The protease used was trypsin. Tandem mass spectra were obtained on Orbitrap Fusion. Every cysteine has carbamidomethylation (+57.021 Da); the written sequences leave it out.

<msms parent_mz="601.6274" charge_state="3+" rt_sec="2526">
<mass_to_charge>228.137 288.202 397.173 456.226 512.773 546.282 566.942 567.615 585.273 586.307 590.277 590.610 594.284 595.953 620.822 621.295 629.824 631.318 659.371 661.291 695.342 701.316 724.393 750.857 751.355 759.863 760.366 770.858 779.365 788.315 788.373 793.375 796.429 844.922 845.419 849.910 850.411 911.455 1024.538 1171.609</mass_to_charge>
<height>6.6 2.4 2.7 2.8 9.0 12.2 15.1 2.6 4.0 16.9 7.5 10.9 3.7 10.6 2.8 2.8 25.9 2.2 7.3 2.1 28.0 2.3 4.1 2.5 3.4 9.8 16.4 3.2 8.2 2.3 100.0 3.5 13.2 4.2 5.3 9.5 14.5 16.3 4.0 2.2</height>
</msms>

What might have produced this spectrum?
NLGEMSFLDHLEELR
Certainty: 99%

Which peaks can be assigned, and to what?
| m/z | ion |
|---|---|
| 788.37 | y13²⁺ |
| 695.34 | y11²⁺ |
| 629.82 | y10²⁺ |
| 586.31 | y9²⁺ |
| 760.37 | y12²⁺ M+1 |
| 911.46 | y7 |
| 796.43 | y6 |
| 546.28 | y4 |
| 595.95 | precursor-NH3³⁺ |
| 759.86 | y12²⁺ |
| 512.77 | y8²⁺ |
| 779.37 | y13-H2O²⁺ |
| 659.37 | y5 |
| 845.42 | y14²⁺ M+1 |
| 844.92 | y14²⁺ |
| 1024.54 | y8 |
| 751.36 | y12-NH3²⁺ |
| 456.23 | y7²⁺ |
| 620.82 | y10-H2O²⁺ |
| 397.17 | b4-NH3 |
| 750.86 | y12-H2O²⁺ |
| 288.20 | y2 |
| 1171.61 | y9 |

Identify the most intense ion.
m/z 788.373: y13²⁺, the last 13 residues (GEMSFLDHLEELR), charge 2+.

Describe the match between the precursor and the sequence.
Error -3.6 ppm vs. calculated m/z 601.6296.

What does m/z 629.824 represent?
The annotation at m/z 629.824 is y10²⁺, which stands for the last 10 residues (SFLDHLEELR), charge 2+.